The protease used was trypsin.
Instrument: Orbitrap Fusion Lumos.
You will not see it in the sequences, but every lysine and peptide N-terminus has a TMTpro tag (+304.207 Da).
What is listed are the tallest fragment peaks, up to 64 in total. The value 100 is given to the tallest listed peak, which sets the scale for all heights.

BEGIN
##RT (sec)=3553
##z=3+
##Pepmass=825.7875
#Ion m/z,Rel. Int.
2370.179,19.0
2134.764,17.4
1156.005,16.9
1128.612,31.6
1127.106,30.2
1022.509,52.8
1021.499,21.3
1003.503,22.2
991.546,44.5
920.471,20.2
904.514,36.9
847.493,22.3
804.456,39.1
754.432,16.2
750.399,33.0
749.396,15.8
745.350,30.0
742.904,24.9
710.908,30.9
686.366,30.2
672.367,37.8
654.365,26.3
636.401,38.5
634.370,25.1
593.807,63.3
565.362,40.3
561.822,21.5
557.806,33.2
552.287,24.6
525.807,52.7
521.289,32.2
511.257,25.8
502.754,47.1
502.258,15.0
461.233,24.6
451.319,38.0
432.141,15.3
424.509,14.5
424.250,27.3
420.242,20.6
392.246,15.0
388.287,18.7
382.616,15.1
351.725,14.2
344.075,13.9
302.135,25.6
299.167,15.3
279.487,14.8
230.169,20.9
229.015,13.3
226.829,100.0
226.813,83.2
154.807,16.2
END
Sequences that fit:
1. DKM(+15.99)DAWLSGPNANK (high)
PTMs: oxidation on M3 | Error: -0.1 ppm | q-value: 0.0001 | Neutral mass: 2474.341 Da | Order not shown by the fragments: K2-D4, A5-W6, P10-N11
Explained peaks: 392.246 is a1+, 420.242 is b1+, 424.250 is y5++, 451.319 is y1+, 557.806 is b4++, 565.362 is y2+, 636.401 is y3+, 672.367 is y10-H2O++, 686.366 is b6++, 742.904 is b7++, 804.456 is p-CH4SO+++, 847.493 is y5+, 904.514 is y6+, 920.471 is b11++, 991.546 is y7+